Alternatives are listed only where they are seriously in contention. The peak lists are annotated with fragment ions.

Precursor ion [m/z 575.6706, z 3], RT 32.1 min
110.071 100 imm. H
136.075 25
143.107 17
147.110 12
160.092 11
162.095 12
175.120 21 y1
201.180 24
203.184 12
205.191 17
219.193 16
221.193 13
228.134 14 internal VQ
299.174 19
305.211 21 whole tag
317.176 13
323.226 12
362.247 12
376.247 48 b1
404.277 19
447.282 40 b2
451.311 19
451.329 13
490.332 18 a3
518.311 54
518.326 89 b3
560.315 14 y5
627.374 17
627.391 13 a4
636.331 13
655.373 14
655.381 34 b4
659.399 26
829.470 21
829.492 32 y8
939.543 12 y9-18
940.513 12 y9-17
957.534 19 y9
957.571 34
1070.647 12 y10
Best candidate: [iTRAQ8plex]-AAAHLQGLVQVASR
Match confidence: firm
Formula: C68[13C]7H129N24[15N]O21
Calculated mass: 1724.0000 Da
Matched intensity: 53%
Protein match: Acyl-CoA-binding domain-containing protein 6 (ACBD6, A0ABI7WCB5)
Protein positions: 49-62
Protein's organism: Felis catus
Precursor neutral mass: 1723.990 Da

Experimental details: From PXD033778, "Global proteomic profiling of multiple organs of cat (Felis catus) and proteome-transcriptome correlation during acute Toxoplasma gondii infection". The analysed material came from Felis catus. Conditions of this sample: time: 7 days post-infection. Protein cleavage by trypsin. Instrument of acquisition: TripleTOF 5600.